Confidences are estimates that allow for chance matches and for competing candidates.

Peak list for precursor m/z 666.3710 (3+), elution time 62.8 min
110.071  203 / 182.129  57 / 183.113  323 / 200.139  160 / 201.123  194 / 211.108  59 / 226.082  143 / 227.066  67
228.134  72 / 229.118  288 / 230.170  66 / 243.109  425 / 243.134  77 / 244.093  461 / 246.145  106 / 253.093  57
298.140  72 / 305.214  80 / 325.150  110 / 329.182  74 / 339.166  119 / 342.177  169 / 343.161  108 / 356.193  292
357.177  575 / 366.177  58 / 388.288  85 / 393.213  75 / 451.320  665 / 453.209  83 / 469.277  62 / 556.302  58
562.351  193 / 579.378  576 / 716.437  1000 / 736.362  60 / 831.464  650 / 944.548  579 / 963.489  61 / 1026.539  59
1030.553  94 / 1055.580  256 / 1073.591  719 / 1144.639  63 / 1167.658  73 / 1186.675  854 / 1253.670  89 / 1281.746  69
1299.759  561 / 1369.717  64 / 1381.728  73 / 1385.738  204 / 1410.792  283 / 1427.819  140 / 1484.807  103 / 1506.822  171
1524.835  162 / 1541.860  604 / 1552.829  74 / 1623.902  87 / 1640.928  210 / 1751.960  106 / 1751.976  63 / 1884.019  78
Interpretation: IDQVNQLLELDHQK[+304.2071] - high, 99%
Chemical formula: C81[13C]7H146N22[15N]2O28
Intensity explained: 82%
Bond coverage: 13 of 13
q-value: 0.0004
Protein: COP9 signalosome complex subunit 2 (Cops2, P61203)
Precursor neutral mass: 1996.091 Da
Fragment matches: y1 at 451.320, y2 at 579.378, y3 at 716.437, y4 at 831.464, y5 at 944.548, y6 at 1073.591, y7 at 1186.675, y8 at 1299.759, y9 at 1427.819, y10 at 1541.860, y11 at 1640.928, y13 at 1884.019, b2 at 229.118, b3 at 357.177, y2-NH3 at 562.351, y6-H2O at 1055.580, y8-H2O at 1281.746, y9-NH3 at 1410.792, y10-NH3 at 1524.835, y11-NH3 at 1623.902, y12-NH3 at 1751.960, b2-H2O at 211.108, b3-H2O at 339.166, a2 at 201.123, a3 at 329.182, int(QV-CO) at 200.139, int(QV) at 228.134, int(NQ) at 243.109, int(LE) at 243.134, int(DQ) at 244.093, int(DH) at 253.093, int(QVN) at 342.177, int(DQV) at 343.161, int(NQL) at 356.193, int(LDH) at 366.177, int(NQLL) at 469.277, H immonium at 110.071, cleaved tag at 305.214

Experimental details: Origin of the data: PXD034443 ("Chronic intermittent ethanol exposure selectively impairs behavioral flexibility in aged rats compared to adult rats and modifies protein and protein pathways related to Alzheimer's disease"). The sample under study is from Rattus norvegicus. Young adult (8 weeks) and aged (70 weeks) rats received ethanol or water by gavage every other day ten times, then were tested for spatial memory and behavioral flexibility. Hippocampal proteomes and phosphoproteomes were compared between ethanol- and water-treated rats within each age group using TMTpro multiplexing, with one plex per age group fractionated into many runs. Experimental condition: material: hippocampus; time: young adult (8 weeks old at start); tmt mix: ethanol gavage and water gavage rats; fraction: 17. Digestion was done with trypsin. Mass spectrometer used: Q Exactive HF.